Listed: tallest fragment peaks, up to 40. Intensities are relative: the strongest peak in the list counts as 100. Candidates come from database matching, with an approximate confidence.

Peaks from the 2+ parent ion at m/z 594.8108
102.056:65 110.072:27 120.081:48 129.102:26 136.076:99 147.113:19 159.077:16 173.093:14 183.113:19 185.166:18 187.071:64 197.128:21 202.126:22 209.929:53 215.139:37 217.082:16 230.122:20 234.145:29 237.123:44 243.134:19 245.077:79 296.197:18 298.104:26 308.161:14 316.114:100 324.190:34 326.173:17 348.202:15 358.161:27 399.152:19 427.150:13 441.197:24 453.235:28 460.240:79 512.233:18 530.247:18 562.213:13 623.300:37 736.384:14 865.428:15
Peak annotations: 136.076 is immonium Y | 460.240 is y_4 | 102.056 is immonium E | 623.300 is y_5 | 324.190 is b_3 | 234.145 is y_2 | 453.235 is b_4 | 129.102 is y_1-H2O | 197.128 is a_2 | 147.113 is y_1 | 296.197 is a_3 | 865.428 is y_7 | 736.384 is y_6
Ranked matches:
* [-17.0265]-QLVELYPESK | confident
Mods: cyclisation to pyroglutamate on the N-terminus
Chemical formula: C55H85N11O18
Mass error: -0.3 ppm
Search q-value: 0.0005
Protein match: Transcriptional regulatory protein DegU (degU, P13800)
Residues: 70-79
Observed mass: 1187.607 Da
Residues whose order the peaks leave open: Q1-V3, P7-E8

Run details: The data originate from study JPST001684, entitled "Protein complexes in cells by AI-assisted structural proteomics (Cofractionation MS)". The biological source of the sample is Bacillus subtilis subsp. subtilis str. 168. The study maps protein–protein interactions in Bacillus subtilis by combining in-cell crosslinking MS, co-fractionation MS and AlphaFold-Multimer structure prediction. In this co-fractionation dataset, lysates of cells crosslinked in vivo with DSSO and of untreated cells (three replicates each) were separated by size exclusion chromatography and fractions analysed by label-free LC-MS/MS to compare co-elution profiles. Conditions of this sample: strain: 168. The digestion used trypsin. Mass spectrometer: Q Exactive.